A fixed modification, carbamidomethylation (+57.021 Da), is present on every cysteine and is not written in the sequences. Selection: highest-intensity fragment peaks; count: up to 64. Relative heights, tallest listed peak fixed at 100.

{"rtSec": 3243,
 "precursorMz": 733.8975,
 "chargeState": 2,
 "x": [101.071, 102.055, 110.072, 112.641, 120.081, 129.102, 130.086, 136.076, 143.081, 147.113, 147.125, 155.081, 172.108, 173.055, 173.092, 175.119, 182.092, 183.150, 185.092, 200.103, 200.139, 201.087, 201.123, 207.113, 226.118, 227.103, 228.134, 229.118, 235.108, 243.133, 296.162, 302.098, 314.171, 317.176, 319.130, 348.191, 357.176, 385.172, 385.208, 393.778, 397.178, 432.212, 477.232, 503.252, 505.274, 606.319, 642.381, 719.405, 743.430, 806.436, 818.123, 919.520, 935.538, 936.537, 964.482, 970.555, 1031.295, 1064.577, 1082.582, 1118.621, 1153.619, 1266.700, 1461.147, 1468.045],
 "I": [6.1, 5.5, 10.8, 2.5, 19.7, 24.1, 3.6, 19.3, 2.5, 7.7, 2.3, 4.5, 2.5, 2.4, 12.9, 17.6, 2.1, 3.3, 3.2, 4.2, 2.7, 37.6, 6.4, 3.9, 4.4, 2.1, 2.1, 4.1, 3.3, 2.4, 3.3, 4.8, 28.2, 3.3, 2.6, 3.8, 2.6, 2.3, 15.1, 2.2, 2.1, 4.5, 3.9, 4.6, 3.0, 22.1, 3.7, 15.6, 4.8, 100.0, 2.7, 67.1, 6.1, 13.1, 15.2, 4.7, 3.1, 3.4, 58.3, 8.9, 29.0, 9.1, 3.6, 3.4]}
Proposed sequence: AELAYISITSSGVR
Chance of being right: 0.99
Other possibilities: none
Modifications: none
Precursor error: +1.9 ppm
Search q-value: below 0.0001
Precursor neutral mass: 1465.780 Da
Order not shown by the fragments: A1-E2, S10-V13
Assignments: 806.44 y8, 919.52 y9, 1082.58 y10, 201.09 b2, 1153.62 y11, 314.17 b3, 606.32 y6, 136.08 immonium Y, 175.12 y1, 719.41 y7, 385.21 b4, 173.09 a2, 1266.70 y12, 201.12 int(IS), 102.06 immonium E, 207.11 int(AY-CO), 477.23 int(ELAY), 348.19 int(LAY), 1064.58 y10-H2O, 296.16 b3-H2O, 235.11 int(AY), 505.27 y5, 243.13 int(EL)

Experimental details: Sample organism: Schistosoma mansoni. Sample conditions: material: esophageal fragment; time: adult, 45 days after mouse infection. Enzyme used for proteolysis: trypsin.